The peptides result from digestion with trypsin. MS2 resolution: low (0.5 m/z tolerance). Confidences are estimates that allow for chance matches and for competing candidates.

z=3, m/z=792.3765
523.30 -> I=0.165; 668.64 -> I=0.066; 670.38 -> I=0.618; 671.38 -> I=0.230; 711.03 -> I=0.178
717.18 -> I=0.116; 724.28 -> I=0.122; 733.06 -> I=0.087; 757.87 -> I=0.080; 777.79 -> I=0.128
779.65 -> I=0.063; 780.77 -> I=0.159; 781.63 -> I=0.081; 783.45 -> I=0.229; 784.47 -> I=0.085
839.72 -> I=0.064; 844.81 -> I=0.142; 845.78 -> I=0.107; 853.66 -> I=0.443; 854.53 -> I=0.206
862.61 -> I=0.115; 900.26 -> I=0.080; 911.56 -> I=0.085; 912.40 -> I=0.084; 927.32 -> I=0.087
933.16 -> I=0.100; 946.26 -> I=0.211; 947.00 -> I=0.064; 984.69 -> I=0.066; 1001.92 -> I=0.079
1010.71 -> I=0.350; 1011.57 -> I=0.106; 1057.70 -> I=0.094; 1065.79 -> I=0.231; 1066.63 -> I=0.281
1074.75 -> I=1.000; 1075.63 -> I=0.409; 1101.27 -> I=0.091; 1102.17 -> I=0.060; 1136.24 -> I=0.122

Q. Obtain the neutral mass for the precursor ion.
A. In daltons, 2374.108, from (m/z − 1.00728) × 3.

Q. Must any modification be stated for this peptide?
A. No.

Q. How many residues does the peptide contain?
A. 19 amino acid residues.

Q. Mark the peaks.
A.
y(4) 523.30
y(5) +F 670.38
y(6) +I 783.45
y(7) +Q 911.56
y(15)^2 946.26
y(16)^2 +E 1010.71
y(17)^2 +Q 1074.75
b(9) 1057.70
b(12)^2 +YDE 733.06
b(14)^2 +QI 853.66
b(15)^2 +F 927.32
b(18)^2 +NYA 1101.27
y(12)-H2O^2 779.65
b(17)^2 or y(17)-H2O^2 1065.79
y(5) isotope 671.38
y(6) isotope 784.47

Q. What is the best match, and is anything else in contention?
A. NIQESDLEKYDEQIFNYAR
Conf.: 99%

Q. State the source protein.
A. NAD(P)H oxidase (H2O2-forming) (CGI_10025370, K1REJ8), residues 181 to 199; number of other genes with the same peptide: 2.

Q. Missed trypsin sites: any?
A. It contains 1, located after K9.

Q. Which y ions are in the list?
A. y4, y5, y6, y7, y15, y16 and y17.